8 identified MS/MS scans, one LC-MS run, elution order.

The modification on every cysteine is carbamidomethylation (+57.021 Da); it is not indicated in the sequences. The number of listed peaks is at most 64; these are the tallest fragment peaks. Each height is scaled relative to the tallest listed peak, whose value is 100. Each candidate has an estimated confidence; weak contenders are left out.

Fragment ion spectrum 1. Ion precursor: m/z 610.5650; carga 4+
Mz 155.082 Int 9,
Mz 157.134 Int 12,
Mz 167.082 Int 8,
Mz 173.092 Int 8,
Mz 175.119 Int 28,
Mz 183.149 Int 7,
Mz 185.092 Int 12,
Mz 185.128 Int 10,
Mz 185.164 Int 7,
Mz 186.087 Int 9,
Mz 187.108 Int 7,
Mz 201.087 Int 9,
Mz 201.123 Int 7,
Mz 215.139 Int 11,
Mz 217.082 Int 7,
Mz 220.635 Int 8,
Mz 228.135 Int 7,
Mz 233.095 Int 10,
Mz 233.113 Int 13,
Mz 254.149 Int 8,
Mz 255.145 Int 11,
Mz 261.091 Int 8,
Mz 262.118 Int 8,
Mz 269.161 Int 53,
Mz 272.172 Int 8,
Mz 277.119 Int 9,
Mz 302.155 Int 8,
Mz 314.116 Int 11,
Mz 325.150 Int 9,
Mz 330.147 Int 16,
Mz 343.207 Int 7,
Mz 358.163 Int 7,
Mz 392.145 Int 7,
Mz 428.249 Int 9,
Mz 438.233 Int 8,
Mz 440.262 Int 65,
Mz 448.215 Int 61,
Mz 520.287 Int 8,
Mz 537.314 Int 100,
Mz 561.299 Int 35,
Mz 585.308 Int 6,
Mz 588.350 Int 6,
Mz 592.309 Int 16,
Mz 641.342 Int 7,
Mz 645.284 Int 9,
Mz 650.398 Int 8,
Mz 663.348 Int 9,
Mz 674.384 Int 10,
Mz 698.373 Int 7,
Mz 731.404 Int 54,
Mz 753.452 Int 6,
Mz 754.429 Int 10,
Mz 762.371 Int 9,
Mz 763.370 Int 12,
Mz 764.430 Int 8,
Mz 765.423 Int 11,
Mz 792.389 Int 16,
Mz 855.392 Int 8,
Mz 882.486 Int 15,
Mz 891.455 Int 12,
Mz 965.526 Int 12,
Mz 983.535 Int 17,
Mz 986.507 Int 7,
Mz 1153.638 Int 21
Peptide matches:
1. EMAADNKILGQFNLEDIPPAPR [0.99]
Modifications: none; Theoretical neutral mass: 2438.2264 Da; Error: +1.8 ppm; From protein: Chaperone protein DnaK (dnaK, Q5LWJ6)
Peak labels: y1 at 175.119, int(GQ) at 186.087, y4++ at 220.635, int(NL) at 228.135, a2 at 233.095, y2-NH3 at 255.145, b2 at 261.091, int(FN) at 262.118, y5++ at 269.161, y2 at 272.172, b3-H2O at 314.116, y3 at 343.207, int(LED) at 358.163, y4 at 440.262, y5-NH3 at 520.287, y5 at 537.314, y10++ at 561.299, y17+++ at 641.342, y6 at 650.398, y7 at 765.423, b8-H2O at 855.392, b9 at 986.507
Apparently also in the isolation window: ALIRPMAETLGLLGSER (3+, m/z 609.68): b2 at 185.128, y4 at 448.215, y6 at 674.384, y7 at 731.404, b8 at 882.486, b9 at 983.535, b11 at 1153.638

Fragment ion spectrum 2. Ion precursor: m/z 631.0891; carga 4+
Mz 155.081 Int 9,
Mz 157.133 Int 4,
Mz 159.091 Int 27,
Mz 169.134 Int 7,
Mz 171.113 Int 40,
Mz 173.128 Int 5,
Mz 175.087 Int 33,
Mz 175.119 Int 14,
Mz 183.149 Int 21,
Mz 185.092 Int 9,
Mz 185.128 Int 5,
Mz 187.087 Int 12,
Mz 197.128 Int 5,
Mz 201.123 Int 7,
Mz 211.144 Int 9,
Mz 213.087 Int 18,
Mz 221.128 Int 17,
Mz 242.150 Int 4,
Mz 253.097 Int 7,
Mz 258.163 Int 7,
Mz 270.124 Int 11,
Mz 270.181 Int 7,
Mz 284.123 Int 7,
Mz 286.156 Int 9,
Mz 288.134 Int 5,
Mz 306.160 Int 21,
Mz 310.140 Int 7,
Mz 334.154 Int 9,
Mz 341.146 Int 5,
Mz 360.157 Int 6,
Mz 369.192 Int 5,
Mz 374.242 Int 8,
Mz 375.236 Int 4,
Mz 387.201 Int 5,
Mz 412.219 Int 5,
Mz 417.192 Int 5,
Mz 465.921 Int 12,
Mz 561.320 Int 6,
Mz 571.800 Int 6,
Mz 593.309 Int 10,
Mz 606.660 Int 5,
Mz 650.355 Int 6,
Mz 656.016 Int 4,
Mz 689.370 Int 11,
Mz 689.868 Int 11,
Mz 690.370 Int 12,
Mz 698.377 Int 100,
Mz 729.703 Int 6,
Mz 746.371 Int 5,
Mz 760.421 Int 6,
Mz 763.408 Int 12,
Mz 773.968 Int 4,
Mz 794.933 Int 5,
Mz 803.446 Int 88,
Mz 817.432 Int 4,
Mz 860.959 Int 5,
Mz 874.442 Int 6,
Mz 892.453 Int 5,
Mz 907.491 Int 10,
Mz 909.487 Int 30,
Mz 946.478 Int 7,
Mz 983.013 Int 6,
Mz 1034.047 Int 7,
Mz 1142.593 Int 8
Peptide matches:
1. AVVWTFPDPIPLHREPLYTNR [0.99]
Modifications: none; Theoretical neutral mass: 2520.3278 Da; Error: -0.2 ppm; From protein: Formate dehydrogenase, alpha subunit, putative (SPO1796, Q5LSH2)
Peak labels: immonium W at 159.091, b2 at 171.113, y1 at 175.119, int(PI-CO) at 183.149, int(PD-CO) at 185.092, int(PI) at 211.144, int(PD) at 213.087, int(WT-H2O) at 270.124, b3 at 270.181, int(VW) at 286.156, int(WT) at 288.134, int(PDP) at 310.140, int(FPD) at 360.157, int(VWT-H2O) at 369.192, int(VWT) at 387.201, y11+++ at 465.921, y9++ at 593.309, y15+++ at 606.660, y17+++ at 689.370, y11-NH3++ at 689.868, y11-NH3++ 13C at 690.370, y11++ at 698.377, y6 at 763.408, y13-NH3++ at 794.933, y13++ at 803.446, y20+++ at 817.432, y14++ at 860.959, y7-H2O at 874.442, y7 at 892.453, y15++ at 909.487, y16++ at 983.013

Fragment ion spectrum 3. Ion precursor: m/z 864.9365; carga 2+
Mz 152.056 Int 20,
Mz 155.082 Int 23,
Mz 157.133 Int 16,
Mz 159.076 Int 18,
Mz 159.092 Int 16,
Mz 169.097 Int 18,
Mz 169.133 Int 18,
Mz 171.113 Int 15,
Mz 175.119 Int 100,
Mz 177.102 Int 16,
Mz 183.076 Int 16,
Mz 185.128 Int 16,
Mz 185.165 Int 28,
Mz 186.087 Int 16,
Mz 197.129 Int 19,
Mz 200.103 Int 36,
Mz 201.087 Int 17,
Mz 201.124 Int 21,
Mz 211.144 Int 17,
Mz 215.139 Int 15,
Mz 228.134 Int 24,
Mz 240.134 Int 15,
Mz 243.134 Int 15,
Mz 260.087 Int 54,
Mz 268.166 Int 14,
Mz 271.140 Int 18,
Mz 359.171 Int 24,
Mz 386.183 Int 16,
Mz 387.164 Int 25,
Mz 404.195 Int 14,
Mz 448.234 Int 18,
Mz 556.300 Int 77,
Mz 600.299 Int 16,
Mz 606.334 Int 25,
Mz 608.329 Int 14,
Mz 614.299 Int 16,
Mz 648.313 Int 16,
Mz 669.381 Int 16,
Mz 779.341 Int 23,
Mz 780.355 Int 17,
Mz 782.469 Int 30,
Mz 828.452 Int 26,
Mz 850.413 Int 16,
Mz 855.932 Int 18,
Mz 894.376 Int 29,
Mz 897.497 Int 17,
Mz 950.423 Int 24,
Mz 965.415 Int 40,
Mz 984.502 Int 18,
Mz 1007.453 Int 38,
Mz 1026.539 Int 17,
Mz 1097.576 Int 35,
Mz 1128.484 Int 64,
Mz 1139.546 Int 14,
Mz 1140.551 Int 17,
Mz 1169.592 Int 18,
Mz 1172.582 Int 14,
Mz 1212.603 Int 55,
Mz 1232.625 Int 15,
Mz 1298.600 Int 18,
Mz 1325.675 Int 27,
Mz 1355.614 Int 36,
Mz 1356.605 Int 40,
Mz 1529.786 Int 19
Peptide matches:
1. QAGFIDAEDLLPFHR [0.99]
Modifications: none; Theoretical neutral mass: 1727.8631 Da; Error: -2.7 ppm; From protein: DNA-binding protein, putative (SPO2581, Q5LQB2)
Peak labels: y1 at 175.119, b2-NH3 at 183.076, b2 at 200.103, b4-H2O at 386.183, b4-NH3 at 387.164, b4 at 404.195, y4 at 556.300, b6-H2O at 614.299, y5 at 669.381, y6 at 782.469, p-H2O++ at 855.932, y7 at 897.497, y8 at 1026.539, y9 at 1097.576, y10 at 1212.603, y11 at 1325.675, y13 at 1529.786

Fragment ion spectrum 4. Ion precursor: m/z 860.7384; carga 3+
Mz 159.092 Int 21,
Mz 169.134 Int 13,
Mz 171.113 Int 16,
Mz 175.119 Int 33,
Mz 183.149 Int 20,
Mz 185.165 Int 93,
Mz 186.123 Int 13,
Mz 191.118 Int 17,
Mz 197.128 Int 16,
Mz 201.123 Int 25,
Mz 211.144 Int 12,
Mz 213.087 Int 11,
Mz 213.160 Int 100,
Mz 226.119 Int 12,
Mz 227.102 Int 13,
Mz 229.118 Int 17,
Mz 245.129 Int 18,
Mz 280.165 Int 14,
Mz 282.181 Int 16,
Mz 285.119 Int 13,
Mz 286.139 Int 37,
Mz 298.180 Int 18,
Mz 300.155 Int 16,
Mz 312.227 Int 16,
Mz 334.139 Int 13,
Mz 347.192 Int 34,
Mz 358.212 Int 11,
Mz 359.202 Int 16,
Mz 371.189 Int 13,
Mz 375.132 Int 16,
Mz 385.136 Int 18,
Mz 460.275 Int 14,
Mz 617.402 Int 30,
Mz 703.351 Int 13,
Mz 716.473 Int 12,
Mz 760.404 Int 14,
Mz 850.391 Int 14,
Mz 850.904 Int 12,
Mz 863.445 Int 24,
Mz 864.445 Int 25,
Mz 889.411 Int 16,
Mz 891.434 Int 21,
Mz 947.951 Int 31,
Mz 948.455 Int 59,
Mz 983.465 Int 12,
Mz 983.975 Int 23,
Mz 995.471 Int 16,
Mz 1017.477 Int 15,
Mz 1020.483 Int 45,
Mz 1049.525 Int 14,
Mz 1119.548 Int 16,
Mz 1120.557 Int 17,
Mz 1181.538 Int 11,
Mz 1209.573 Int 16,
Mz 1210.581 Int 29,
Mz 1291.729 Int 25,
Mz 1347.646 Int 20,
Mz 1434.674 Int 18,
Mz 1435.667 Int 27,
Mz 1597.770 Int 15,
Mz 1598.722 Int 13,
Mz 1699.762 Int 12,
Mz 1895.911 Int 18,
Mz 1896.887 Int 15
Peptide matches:
1. LVSYPISEPDGDGMVEMNWIAEK [0.90]
Modifications: none; Theoretical neutral mass: 2579.1924 Da; Error: +0.4 ppm; From protein: Monooxygenase family protein (SPO0105, Q5LWR0)
Peak labels: immonium W at 159.092, a2 at 185.165, b2 at 213.160, b3-H2O at 282.181, y3 at 347.192, int(EMN) at 375.132, int(PDGD) at 385.136, y4 at 460.275, y6 at 760.404, y7 at 891.434, y8 at 1020.483, y9 at 1119.548, y9 13C at 1120.557

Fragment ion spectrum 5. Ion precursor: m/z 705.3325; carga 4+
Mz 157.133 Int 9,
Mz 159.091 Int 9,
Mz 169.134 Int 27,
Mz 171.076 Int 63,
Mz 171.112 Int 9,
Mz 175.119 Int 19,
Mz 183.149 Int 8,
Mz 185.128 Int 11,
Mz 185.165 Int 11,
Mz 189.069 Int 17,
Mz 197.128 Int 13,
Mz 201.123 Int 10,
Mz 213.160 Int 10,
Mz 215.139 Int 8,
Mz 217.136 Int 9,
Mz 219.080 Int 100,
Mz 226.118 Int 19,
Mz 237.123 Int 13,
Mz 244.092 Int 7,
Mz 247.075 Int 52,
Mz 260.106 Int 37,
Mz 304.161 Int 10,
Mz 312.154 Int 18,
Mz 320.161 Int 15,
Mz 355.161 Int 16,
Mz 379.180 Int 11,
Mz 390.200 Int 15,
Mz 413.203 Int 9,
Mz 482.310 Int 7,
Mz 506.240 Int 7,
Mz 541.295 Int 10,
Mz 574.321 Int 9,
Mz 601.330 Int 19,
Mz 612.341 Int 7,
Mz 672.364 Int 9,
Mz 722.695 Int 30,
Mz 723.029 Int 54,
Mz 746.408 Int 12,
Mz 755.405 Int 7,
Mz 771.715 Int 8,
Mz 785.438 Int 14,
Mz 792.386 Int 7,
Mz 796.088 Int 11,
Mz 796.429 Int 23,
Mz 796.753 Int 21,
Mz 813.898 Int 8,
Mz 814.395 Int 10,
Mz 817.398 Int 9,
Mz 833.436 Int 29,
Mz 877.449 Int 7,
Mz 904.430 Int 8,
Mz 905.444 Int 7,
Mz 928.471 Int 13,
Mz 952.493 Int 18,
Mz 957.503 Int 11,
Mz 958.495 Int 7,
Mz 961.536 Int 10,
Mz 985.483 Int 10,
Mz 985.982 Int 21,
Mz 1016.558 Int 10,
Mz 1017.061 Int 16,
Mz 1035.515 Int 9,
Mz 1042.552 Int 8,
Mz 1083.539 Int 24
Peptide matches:
1. DMMGAFPVDTKAMEDAFKSTAALNEK [0.90]
Modifications: none; Theoretical neutral mass: 2817.3023 Da; Error: -0.5 ppm; From protein: Phasin, PhaP (phaP, Q5LTW7)
Peak labels: a2 at 219.080, b2 at 247.075, int(MGA) at 260.106, int(PVD) at 312.154, y3 at 390.200, int(PVDT) at 413.203, int(PVDTK) at 541.295, y5 at 574.321, y20+++ at 722.695, y20+++ 13C at 723.029, y7 at 746.408, y21+++ at 771.715, y23+++ at 814.395, y8 at 833.436, y16++ at 877.449, y9 at 961.536, y18++ at 985.483, y18++ 13C at 985.982, y20++ at 1083.539

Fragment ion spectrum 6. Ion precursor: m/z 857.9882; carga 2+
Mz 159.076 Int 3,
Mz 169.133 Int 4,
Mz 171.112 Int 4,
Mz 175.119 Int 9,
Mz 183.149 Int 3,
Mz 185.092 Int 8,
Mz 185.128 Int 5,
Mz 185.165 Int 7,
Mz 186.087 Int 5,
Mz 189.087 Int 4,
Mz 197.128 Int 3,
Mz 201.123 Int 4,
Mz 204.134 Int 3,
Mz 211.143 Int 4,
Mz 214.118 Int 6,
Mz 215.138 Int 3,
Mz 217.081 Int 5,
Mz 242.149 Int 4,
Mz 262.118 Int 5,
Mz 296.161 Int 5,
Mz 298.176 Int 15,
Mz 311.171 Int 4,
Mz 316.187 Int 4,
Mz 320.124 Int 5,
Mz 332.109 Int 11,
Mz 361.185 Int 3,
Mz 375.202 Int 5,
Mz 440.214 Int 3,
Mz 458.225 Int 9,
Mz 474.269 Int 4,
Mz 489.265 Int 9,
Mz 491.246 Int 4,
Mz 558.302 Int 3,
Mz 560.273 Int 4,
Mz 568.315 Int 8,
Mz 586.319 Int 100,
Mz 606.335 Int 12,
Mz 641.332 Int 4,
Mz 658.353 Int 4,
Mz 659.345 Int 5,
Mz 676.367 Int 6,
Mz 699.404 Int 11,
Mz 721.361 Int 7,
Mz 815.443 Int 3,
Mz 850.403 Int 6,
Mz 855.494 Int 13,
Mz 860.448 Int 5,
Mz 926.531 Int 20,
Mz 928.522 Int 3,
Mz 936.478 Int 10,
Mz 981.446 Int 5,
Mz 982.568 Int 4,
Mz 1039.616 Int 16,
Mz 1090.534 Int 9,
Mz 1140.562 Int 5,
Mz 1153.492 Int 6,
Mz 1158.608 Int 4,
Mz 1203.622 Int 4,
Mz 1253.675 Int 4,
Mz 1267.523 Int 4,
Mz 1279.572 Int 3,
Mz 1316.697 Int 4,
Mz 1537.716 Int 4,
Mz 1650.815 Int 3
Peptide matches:
1. TTLFNVIAGVLPPTSGK [0.99]
Modifications: none; Theoretical neutral mass: 1713.9665 Da; Error: -2.7 ppm; From protein: Branched-chain amino acid ABC transporter, ATP-binding protein (SPO1938, Q5LS32)
Peak labels: int(LP-CO) at 183.149, b2-H2O at 185.092, int(IA) at 185.128, int(TS) at 189.087, int(TL-H2O) at 197.128, y2 at 204.134, int(LP) at 211.143, int(NV) at 214.118, int(TL) at 215.138, int(IAG) at 242.149, int(FN) at 262.118, int(PPT) at 296.161, b3-H2O at 298.176, b3 at 316.187, int(FNV) at 361.185, int(LFN) at 375.202, int(PPTSG) at 440.214, int(LFNV) at 474.269, y5 at 489.265, b5-NH3 at 560.273, y6-H2O at 568.315, y6 at 586.319, b6-H2O at 658.353, b6-NH3 at 659.345, b6 at 676.367, y7 at 699.404, y9 at 855.494, y10 at 926.531, y11 at 1039.616

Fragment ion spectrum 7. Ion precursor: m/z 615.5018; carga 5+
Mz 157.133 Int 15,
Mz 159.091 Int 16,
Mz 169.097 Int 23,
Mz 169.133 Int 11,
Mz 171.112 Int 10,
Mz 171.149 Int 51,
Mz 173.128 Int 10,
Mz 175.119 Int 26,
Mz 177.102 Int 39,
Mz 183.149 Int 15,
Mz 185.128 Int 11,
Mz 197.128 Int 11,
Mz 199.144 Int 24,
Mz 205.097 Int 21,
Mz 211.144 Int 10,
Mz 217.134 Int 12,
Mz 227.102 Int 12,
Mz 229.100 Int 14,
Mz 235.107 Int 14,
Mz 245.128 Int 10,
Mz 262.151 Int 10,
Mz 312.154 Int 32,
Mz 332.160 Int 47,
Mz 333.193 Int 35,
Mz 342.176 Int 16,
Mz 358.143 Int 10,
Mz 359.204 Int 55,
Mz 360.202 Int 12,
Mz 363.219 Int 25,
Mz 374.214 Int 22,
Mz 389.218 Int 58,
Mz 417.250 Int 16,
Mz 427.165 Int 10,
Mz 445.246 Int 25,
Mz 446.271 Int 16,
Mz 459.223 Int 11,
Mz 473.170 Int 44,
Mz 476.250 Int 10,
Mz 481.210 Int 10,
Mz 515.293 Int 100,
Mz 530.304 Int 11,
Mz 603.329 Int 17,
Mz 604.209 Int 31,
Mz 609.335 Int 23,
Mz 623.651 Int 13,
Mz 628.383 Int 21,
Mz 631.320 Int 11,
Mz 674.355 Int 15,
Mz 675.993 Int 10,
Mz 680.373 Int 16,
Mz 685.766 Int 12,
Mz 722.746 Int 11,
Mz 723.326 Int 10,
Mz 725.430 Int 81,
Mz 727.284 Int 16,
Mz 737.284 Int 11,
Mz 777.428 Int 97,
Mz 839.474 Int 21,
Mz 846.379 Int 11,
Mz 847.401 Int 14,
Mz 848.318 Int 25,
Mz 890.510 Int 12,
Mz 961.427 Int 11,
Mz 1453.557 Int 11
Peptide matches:
1. VVPMEDMPFLADGTPVDFCLNPLGVPSR [0.90]
Modifications: only the fixed ones; Theoretical neutral mass: 3072.4759 Da; Error: -1.1 ppm; From protein: DNA-directed RNA polymerase subunit beta (rpoB, Q5LMQ5)
Peak labels: a2 at 171.149, y1 at 175.119, b2 at 199.144, y2 at 262.151, int(PVD) at 312.154, y3-NH3 at 342.176, int(PME) at 358.143, y3 at 359.204, y7++ at 363.219, int(PVDF) at 459.223, int(PMED) at 473.170, y5 at 515.293, int(PMEDM) at 604.209, y6 at 628.383, y7 at 725.430, y8 at 839.474

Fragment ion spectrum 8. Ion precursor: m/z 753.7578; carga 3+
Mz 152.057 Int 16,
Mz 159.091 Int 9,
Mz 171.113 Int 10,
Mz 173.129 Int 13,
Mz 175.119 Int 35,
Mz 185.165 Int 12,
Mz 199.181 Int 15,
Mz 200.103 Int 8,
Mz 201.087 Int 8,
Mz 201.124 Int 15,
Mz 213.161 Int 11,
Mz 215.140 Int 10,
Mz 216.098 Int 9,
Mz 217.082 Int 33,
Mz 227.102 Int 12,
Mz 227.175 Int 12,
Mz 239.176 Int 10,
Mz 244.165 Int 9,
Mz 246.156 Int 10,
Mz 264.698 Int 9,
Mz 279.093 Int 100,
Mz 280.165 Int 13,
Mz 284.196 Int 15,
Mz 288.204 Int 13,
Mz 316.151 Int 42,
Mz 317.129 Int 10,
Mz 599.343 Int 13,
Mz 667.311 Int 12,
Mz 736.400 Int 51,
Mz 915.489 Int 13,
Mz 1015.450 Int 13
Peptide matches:
1. TDVIGLLIPSLTNSVFSDVLR [0.90]
Modifications: none; Theoretical neutral mass: 2258.2522 Da; Error: -0.3 ppm; From protein: Transcriptional regulator, LacI family (SPOA0336, Q5LKP5)
Peak labels: y1 at 175.119, b2 at 217.082, int(IGL) at 284.196, y2 at 288.204, b3 at 316.151, b6 at 599.343, y6 at 736.400

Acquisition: Species listed for the study: Alteromonas macleodii and Ruegeria pomeroyi DSS-3. Recorded for this sample: strain: DSS-3; material: cells; medium: glucose + acetate. Protease used: trypsin. The mass spectrometer was Orbitrap Fusion.